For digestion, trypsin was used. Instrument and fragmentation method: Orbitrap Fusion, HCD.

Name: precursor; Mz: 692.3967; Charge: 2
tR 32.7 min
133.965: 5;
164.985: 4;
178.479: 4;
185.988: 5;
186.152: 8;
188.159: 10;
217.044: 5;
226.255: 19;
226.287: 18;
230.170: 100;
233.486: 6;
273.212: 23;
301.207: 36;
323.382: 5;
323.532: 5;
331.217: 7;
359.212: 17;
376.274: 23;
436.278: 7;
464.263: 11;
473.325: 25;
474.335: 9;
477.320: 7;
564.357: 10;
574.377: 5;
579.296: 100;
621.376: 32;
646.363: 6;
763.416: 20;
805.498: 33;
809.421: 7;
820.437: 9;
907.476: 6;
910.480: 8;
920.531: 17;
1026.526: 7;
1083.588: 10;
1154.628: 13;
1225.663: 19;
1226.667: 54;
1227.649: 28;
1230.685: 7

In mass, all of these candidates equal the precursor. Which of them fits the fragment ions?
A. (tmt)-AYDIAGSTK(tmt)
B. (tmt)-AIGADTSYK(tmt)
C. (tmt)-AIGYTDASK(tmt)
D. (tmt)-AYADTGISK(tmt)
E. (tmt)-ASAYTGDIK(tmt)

A.

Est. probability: 99%
Labelled peaks:
m/z 376.274: y1
m/z 477.320: y2
m/z 564.357: y3
m/z 621.376: y4
m/z 805.498: y6
m/z 920.531: y7
m/z 1083.588: y8
m/z 301.207: b1
m/z 464.263: b2
m/z 579.296: b3
m/z 763.416: b5
m/z 820.437: b6
m/z 907.476: b7
m/z 273.212: a1
m/z 436.278: a2
m/z 230.170: tag ion